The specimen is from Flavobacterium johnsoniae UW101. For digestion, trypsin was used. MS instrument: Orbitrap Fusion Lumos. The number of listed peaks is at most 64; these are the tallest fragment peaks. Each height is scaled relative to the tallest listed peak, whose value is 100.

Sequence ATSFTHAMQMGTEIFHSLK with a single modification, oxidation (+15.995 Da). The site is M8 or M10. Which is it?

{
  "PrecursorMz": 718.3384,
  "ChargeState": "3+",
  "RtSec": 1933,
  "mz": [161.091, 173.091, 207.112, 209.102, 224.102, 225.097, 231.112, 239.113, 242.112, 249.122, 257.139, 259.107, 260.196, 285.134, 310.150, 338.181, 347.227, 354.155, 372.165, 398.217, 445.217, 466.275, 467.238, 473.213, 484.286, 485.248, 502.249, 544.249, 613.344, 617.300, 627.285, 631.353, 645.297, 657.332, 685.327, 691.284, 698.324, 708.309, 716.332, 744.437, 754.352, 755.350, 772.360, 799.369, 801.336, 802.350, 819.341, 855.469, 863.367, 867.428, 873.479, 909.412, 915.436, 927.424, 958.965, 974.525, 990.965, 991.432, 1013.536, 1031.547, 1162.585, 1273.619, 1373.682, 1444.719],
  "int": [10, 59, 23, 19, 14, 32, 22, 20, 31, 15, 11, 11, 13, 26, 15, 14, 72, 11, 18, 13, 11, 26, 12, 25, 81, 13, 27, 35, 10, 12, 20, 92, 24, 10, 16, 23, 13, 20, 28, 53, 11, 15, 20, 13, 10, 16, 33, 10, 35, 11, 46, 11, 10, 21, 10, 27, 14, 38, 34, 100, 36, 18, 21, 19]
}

b8 at 863.367, b9 at 991.432 and y10 at 1162.585 can be matched with the modification on M8, but not with it on M10. Modified at M8: ATSFTHAM(ox)QMGTEIFHSLK.

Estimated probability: 0.98
Interpreted peaks:
mz,ion
1031.55,y9
631.35,y5
484.29,y4
347.23,y3
173.09,b2
744.44,y6
873.48,y7
991.43,b9
1162.59,y10
863.37,b8
1013.54,y9-H2O
225.10,int(HS)
242.11,b3-H2O
716.33,b7
974.53,y8
466.28,y4-H2O
285.13,int(FH)
473.21,int(SFTH)
645.30,b6
231.11,int(FT-H2O)
1373.68,y12-CH4SO
927.42,b9-CH4SO
627.29,b6-H2O
239.11,int(TH)
1444.72,y13-CH4SO
209.10,int(HA)
372.17,int(FHS)
1273.62,y11-NH3
249.12,int(FT)
310.15,int(THA)
990.97,y17²⁺
338.18,int(HSL)
398.22,int(IFH)
485.25,int(IFHS)
260.20,y2
799.37,b8-CH4SO
698.32,b7-H2O
617.30,a6
354.16,int(FHS-H2O)
257.14,int(FH-CO)
613.34,y5-H2O
855.47,y7-H2O
958.97,y17-CH4SO²⁺